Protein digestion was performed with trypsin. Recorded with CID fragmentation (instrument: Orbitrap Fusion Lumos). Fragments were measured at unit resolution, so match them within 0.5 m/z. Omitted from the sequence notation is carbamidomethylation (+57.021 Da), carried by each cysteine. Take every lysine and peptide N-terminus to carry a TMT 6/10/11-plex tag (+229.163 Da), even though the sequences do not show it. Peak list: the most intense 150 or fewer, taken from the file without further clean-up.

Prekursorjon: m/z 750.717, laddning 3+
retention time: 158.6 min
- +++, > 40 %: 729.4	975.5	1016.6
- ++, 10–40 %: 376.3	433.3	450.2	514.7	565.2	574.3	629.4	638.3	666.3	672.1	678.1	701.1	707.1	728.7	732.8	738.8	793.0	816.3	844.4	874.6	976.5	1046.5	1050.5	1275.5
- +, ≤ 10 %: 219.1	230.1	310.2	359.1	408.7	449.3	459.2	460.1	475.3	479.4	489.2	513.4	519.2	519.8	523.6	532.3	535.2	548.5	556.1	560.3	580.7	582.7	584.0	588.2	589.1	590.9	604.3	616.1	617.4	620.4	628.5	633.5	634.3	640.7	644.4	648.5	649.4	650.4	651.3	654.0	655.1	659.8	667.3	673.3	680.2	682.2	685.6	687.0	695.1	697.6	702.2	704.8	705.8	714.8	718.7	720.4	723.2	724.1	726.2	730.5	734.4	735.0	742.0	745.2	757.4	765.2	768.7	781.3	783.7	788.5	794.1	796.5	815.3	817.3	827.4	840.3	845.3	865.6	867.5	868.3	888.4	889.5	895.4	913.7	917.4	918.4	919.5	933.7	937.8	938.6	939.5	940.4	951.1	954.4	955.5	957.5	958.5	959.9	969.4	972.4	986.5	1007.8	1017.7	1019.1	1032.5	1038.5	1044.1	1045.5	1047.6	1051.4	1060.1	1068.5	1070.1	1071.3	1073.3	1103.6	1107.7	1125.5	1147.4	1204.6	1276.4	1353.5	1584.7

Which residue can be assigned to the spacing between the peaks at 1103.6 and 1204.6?
Spacing 101.0 -> threonine (T), residue mass 101.0.

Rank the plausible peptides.
EEEQATETQPIVYGNLSL (confidence 99%)

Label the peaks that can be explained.
y2 = 219.1; b1 = 359.1; b8^2 = 574.3; b3 = 617.4; b9-H2O^2 = 629.4; b9^2 = 638.3; y6 = 666.3; y6 isotope = 667.3; b12^2 = 793.0; b5 = 816.3; b5 isotope = 817.3; b13^2 = 874.6; b6 = 917.4; b6 isotope = 918.4; b15-H2O^2 = 951.1; y9 = 975.5; y9 isotope = 976.5; b16^2 = 1016.6; b7 = 1046.5; b7 isotope = 1047.6; y10 = 1103.6; b8 = 1147.4; y11 = 1204.6; b9 = 1275.5; b9 isotope = 1276.4; b12 = 1584.7

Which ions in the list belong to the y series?
y2, y6, y9, y10 and y11.

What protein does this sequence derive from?
Isoform 2 of Clathrin heavy chain 1 (CLTC, Q00610-2), residues 1622 to 1639.